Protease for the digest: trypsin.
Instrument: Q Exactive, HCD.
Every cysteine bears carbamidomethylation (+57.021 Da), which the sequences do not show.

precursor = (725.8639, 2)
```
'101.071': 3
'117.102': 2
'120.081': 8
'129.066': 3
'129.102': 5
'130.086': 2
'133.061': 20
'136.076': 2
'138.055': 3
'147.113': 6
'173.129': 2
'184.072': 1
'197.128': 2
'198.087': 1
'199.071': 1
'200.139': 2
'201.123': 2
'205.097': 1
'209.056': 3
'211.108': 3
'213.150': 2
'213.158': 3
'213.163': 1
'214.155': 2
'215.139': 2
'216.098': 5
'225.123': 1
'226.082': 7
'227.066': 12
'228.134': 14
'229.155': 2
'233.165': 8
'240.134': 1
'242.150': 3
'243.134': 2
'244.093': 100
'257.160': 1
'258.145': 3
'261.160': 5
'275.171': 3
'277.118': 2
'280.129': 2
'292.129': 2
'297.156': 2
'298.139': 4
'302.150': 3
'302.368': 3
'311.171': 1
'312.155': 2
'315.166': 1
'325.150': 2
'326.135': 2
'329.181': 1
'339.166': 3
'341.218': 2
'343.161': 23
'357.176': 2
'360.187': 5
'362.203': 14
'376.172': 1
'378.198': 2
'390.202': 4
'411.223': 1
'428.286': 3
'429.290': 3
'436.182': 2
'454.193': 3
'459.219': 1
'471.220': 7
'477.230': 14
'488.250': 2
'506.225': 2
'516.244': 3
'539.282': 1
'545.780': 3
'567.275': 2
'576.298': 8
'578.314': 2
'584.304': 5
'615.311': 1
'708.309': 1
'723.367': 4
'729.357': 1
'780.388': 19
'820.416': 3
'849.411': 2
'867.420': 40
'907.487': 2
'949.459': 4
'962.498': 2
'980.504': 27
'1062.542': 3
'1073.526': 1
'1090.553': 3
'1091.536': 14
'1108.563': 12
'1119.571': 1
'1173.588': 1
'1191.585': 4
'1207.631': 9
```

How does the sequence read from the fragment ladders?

The precursor is at m/z 725.8639, its charge is 2+, and its neutral mass is 1449.713 Da.

y-ion ladder, read starting at the C-terminus, from H2O plus a proton (19.018):
y1 147.113: +128.095 = K
y2 275.171: +128.058 = Q
y3 362.203: +87.032 = S
y4 477.230: +115.027 = D
y5 576.298: +99.068 = V
y6 723.367: +147.069 = F
y7 780.388: +57.021 = G
y8 867.420: +87.032 = S
y9 980.504: +113.084 = L/I
y10 1108.563: +128.059 = Q
y11 1207.631: +99.068 = V
Last y ion to whole peptide (MH+): 243.09 = a mass that would fit D + Q, or E + N, or G + W

b series, read from the N-terminus, starting from a proton (1.007):
b2 244.093: +243.086 = a mass that would fit D + Q, or E + N, or G + W
b3 343.161: +99.068 = V
b4 471.220: +128.059 = Q
b5 584.304: +113.084 = L/I

These singly charged ions give only part of the sequence: {243.086}VQLSGFVDSQK. Read L as L or I.

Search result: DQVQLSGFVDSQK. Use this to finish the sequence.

DQ weighs 243.086, for the gap of 243.086.
The whole peptide comes to 1449.710 Da, against 1449.713 measured.

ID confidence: almost certain, 99%
What each peak is: imm. Q at 101.071, imm. F at 120.081, y1-18 at 129.102, y1-17 at 130.086, y1 at 147.113, int LS-28 at 173.129, int QV-28 at 200.139, int LS at 201.123, int GF at 205.097, int QL-28 at 214.155, a2 at 216.098, b2-18 at 226.082, b2-17 at 227.066, int QV at 228.134, int QL at 242.150, b2 at 244.093, y2-18 at 257.160, y2-17 at 258.145, y2 at 275.171, int SGF at 292.129, int QLS-18 at 311.171, a3 at 315.166, b3-18 at 325.150, b3-17 at 326.135, int QLS at 329.181, int VQL at 341.218, b3 at 343.161, y3 at 362.203, b4-17 at 454.193, y4-18 at 459.219, b4 at 471.220, y4 at 477.230, y10-18(2+) at 545.780, b5-17 at 567.275, y5 at 576.298, b5 at 584.304, y6 at 723.367, y7 at 780.388, y8-18 at 849.411, y8 at 867.420, y9-18 at 962.498, y9 at 980.504, y10-18 at 1090.553, y10-17 at 1091.536, y10 at 1108.563, y11 at 1207.631